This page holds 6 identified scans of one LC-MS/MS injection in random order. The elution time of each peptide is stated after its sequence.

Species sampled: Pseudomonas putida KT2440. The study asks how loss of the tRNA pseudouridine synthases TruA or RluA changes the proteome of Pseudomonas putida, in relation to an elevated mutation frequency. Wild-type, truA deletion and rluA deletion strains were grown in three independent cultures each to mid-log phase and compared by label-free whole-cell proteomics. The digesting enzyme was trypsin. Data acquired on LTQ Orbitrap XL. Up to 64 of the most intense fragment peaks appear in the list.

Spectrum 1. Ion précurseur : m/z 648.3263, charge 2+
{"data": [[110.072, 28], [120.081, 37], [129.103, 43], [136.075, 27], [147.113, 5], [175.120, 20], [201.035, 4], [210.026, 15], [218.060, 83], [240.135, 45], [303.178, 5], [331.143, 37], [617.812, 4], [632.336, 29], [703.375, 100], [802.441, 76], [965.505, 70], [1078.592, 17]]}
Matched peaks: 175.120 is y1 +R; 303.178 is y2 +Q; 632.336 is y5 +SLE; 703.375 is y6 +A; 802.441 is y7 +V; 965.505 is y8 +Y; 1078.592 is y9 +L; 218.060 is b2 +GC(cam); 331.143 is b3 +L; 136.075 is Y immonium
Proposed peptides:
* GC(cam)LYVASLEQR (confident, 99%)
Elution time: 123.3 minutes

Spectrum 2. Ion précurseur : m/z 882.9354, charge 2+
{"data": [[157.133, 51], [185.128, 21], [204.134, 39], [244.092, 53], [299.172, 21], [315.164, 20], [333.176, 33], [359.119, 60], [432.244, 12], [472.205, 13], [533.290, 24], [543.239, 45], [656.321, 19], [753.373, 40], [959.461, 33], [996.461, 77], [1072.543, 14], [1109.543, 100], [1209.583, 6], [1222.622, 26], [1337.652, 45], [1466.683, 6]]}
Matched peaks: 204.134 is y2 +GK; 333.176 is y3 +E; 432.244 is y4 +V; 533.290 is y5 +T; 753.373 is y7 +GY; 996.461 is y9 +DQ; 1109.543 is y10 +L; 1222.622 is y11 +I; 1337.652 is y12 +D; 1466.683 is y13 +E; 185.128 is b2 +AI; 299.172 is b3 +N; 543.239 is b5 +ED; 656.321 is b6 +I; 315.164 is y3-H2O; 157.133 is a2; 244.092 is internal NE; 359.119 is internal NED; 472.205 is internal INED
Proposed peptides:
* AINEDILDQGYTVEGK (confident, 99%)
Elution time: 146.9 minutes

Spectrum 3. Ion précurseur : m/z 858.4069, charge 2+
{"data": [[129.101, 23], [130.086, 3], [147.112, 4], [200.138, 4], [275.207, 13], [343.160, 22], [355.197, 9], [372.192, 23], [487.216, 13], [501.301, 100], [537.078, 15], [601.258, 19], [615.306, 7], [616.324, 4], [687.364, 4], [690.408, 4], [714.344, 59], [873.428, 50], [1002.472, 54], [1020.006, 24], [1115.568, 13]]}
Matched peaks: 147.112 is y1 +K; 275.207 is y2 +K; 501.301 is y4 +PE; 616.324 is y5 +D; 687.364 is y6 +A; 873.428 is y8 +GE; 1002.472 is y9 +E; 1115.568 is y10 +L; 615.306 is y11++ +N; 372.192 is b3 +(pyro)-QFL; 487.216 is b4 +D; 601.258 is b5 +N; 714.344 is b6 +L; 129.101 is y1-H2O; 130.086 is y1-NH3; 343.160 is internal LDN; 355.197 is internal PEK
Proposed peptides:
* (pyro)-QFLDNLEGEADPEKK (confident, 99%)
Elution time: 166.5 minutes

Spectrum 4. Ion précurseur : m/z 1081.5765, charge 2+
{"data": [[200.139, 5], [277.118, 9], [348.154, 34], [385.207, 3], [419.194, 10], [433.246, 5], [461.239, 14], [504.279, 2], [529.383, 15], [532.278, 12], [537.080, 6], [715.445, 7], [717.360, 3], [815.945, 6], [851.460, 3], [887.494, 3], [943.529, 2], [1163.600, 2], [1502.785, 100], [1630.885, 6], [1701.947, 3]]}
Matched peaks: 529.383 is y4; 715.445 is y6 +AD; 887.494 is y8 +GD; 1163.600 is y10 +FE; 1502.785 is y13 +PEL; 1630.885 is y14 +K; 815.945 is y14++; 851.460 is y15++ +A; 943.529 is y17++ +AL; 277.118 is b2 +FE; 348.154 is b3 +A; 461.239 is b4 +L; 532.278 is b5 +A; 433.246 is a4; 504.279 is a5; 200.139 is internal AK; 385.207 is internal EALA
Proposed peptides:
* FEALAKPELFEGDADLKIR (confident, 99%)
Elution time: 163.2 minutes

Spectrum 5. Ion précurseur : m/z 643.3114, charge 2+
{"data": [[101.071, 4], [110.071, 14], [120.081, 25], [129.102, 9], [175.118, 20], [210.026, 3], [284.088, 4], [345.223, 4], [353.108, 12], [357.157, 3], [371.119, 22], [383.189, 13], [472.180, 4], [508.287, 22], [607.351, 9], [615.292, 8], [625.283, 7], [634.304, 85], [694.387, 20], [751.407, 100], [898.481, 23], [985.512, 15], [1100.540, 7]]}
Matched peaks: 175.118 is y1 +R; 345.223 is y3 +AV; 508.287 is y4 +Y; 607.351 is y5 +V; 694.387 is y6 +S; 751.407 is y7 +G; 898.481 is y8 +F; 985.512 is y9 +S; 1100.540 is y10 +D; 284.088 is b3-NH3; 371.119 is b4-NH3; 101.071 is a1; 634.304 is p-H2O++; 120.081 is F immonium
Proposed peptides:
* QGDSFGSVYAVR (confident, 99%)
Elution time: 113.7 minutes

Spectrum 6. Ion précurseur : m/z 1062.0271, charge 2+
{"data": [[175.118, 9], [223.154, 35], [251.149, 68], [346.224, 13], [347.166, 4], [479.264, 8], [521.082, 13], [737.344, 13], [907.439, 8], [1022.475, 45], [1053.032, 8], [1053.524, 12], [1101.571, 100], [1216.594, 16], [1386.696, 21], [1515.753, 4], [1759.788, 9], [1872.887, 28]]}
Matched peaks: 175.118 is y1 +R; 347.166 is y3 +GD; 1101.571 is y10; 1216.594 is y11 +D; 1386.696 is y13 +GL; 1515.753 is y14 +E; 1759.788 is y16 +DE; 1872.887 is y17 +L; 251.149 is b2 +HL; 479.264 is b4 +LD; 737.344 is b6 +EE; 907.439 is b8 +GL; 1022.475 is b9 +D; 346.224 is b3-H2O; 223.154 is a2
Proposed peptides:
* HLLDEEGLDPAQTLMIGDR (confident, 99%)
Elution time: 178.2 minutes